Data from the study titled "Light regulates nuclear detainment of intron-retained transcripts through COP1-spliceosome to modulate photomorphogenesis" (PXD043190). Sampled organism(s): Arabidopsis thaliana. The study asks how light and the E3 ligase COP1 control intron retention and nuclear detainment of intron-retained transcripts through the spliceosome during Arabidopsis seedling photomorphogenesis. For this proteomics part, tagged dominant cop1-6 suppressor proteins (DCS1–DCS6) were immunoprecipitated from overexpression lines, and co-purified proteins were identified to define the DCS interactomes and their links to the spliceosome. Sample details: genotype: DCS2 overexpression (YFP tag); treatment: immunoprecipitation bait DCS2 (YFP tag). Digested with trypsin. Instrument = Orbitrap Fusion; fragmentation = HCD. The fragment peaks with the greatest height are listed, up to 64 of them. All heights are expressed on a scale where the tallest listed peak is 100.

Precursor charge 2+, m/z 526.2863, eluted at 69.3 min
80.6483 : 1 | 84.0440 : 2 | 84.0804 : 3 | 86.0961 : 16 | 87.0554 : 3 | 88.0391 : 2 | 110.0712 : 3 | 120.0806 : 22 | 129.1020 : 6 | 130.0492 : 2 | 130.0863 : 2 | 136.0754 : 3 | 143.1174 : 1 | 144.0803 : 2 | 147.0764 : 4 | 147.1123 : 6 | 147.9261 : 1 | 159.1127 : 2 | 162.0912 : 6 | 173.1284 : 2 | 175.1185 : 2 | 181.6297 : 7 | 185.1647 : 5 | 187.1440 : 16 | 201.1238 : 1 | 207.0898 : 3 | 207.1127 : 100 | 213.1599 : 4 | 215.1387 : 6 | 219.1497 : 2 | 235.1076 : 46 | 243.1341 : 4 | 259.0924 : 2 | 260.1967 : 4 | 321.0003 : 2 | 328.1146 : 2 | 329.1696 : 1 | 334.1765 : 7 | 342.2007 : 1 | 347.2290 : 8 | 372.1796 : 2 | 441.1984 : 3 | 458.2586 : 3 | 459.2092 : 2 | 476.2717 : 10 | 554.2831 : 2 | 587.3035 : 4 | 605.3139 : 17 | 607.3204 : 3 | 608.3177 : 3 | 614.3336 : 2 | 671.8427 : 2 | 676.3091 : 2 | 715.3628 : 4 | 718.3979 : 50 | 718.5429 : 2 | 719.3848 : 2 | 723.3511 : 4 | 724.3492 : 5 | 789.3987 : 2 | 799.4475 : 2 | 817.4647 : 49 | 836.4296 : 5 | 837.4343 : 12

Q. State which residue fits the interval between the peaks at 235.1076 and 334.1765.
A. The gap amounts to 99.0689; the matching residue is valine (V) at residue mass 99.0684.

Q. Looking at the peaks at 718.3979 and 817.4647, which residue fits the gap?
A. Gap: 99.0668 | Match: valine (V) | Residue mass: 99.0684

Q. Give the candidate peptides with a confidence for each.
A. SFVLEESLK
How sure: 99%
Other candidates: none found

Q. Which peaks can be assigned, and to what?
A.
immonium E-H2O 84.0440
immonium K-NH3 84.0804
immonium L/I 86.0961
immonium F 120.0806
y1-H2O 129.1020
y1-NH3 130.0863
y1 147.1123
internal SL-CO 173.1284
internal VL-CO 185.1647
internal SL 201.1238
a2 207.1127
internal VL 213.1599
internal LE-CO 215.1387
b2 235.1076
internal LE 243.1341
internal EE 259.0924
y2 260.1967
b3 334.1765
internal VLE 342.2007
y3 347.2290
internal LEE 372.1796
y4-H2O 458.2586
internal LEES 459.2092
y4 476.2717
y5-H2O 587.3035
y5 605.3139
y6 718.3979
y7 817.4647

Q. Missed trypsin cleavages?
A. There are none.

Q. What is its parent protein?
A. Exocyst complex component EXO70A1 (EXO70A1, Q9LZD3), residues 235 to 243 (other genes whose proteins hold it: 1).

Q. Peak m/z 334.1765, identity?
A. m/z: 334.1765 | Ion: b3 | Description: the first 3 residues (SFV), charge 1+

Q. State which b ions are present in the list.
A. b2 and b3.